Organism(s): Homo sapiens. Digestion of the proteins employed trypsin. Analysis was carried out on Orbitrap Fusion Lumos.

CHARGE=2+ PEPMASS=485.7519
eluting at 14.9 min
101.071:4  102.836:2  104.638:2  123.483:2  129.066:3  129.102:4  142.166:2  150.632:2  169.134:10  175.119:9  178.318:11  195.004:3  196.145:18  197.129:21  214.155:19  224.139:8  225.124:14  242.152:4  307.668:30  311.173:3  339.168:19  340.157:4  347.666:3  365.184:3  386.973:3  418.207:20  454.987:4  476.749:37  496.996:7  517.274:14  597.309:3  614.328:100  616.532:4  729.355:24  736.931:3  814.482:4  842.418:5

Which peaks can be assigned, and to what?
y1+	175.119
y3+	418.207
y4+	517.274
y5+	614.328
y5++	307.668
y6+	729.355
y6++	365.184
b2+	242.152
y5-NH3+	597.309
b2-H2O+	224.139
b2-NH3+	225.124
b3-H2O+	339.168
b3-NH3+	340.157
a1+	101.071
a2+	214.155
precursor-H2O++	476.749
PV-CO internal	169.134
PV internal	197.129
PVN internal	311.173

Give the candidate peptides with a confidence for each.
QLDPVNER
ID confidence: high

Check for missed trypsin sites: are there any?
No.

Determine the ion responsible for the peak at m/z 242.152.
The peak at m/z 242.152 comes from b2+, that is, the first 2 residues (QL), charge 1+.

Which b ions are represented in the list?
b2.

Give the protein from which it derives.
ATP-dependent RNA helicase A (DHX9, Q08211), residues 1123 to 1130.